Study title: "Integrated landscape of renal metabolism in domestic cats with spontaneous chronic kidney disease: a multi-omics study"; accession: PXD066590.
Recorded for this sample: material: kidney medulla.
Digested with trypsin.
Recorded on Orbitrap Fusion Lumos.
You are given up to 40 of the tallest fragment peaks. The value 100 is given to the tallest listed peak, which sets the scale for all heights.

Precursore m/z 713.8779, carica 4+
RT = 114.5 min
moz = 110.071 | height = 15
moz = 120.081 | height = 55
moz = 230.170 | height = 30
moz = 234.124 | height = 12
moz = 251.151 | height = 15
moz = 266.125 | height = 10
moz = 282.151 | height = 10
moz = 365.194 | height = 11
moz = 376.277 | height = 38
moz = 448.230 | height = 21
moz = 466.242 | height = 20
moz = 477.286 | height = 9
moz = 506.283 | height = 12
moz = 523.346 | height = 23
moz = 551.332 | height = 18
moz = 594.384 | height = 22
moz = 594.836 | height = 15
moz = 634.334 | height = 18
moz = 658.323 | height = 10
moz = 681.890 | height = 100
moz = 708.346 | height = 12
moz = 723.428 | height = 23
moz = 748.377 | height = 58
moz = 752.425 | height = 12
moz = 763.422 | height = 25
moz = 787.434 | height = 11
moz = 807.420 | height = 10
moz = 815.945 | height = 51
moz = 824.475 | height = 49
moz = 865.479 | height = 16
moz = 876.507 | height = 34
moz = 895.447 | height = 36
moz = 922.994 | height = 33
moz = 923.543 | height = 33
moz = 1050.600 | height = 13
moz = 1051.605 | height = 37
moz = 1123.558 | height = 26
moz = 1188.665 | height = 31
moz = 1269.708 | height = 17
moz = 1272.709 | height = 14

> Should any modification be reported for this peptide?
Yes, a TMT 6/10/11-plex tag on K26.

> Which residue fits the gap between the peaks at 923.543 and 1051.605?
Gap 128.062: glutamine (Q), residue mass 128.059.

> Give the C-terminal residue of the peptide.
It is lysine (K).

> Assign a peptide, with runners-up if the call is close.
LHGGTPANFLDVGGGATVHQVTEAFK(+229.16) (0.99)

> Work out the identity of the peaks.
376.277 y1, 523.346 y2, 594.384 y3, 723.428 y4, 824.475 y5, 923.543 y6, 1051.605 y7, 1188.665 y8, 594.836 y8(2+), 506.283 y12(3+), 787.434 y13(2+), 815.945 y14(2+), 865.479 y15(2+), 922.994 y16(2+), 251.151 b2, 365.194 b4, 466.242 b5, 282.151 b6(2+), 634.334 b7, 748.377 b8, 895.447 b9, 448.230 b9(2+), 1123.558 b11, 266.125 HQ internal, 658.323 PANFLD internal, 110.071 imm H, 120.081 imm F, 230.170 tag ion

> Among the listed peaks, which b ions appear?
b2, b4, b5, b6, b7, b8, b9 and b11.

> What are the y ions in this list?
y1, y2, y3, y4, y5, y6, y7, y8, y12, y13, y14, y15 and y16.

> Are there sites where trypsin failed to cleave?
No missed sites.

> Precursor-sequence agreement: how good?
theoretical_mz=713.8778; error=+0.2 ppm.